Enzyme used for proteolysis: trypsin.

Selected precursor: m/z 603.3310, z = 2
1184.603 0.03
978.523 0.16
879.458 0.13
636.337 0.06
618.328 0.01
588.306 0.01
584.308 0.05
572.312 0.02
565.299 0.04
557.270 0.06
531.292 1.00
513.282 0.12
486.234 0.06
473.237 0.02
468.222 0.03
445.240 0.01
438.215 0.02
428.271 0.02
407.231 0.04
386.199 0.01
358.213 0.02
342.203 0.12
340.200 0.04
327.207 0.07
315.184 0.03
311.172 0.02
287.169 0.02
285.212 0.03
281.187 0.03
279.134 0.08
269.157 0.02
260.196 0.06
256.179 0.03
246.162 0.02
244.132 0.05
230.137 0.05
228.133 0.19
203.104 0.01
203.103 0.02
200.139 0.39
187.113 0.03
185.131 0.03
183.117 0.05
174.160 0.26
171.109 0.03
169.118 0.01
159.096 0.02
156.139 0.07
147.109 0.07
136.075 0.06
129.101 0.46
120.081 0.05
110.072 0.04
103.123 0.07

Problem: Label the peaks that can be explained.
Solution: 279.134: y2; 407.231: y3; 565.299: y5; 636.337: y6; 879.458: y9; 978.523: y10; 228.133: b2; 327.207: b3; 618.328: y6-18; 200.139: a2; 136.075: imm(Y)

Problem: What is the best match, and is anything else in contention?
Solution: NIVSGVAGTKPY
Probability correct: 99%
Other candidates: none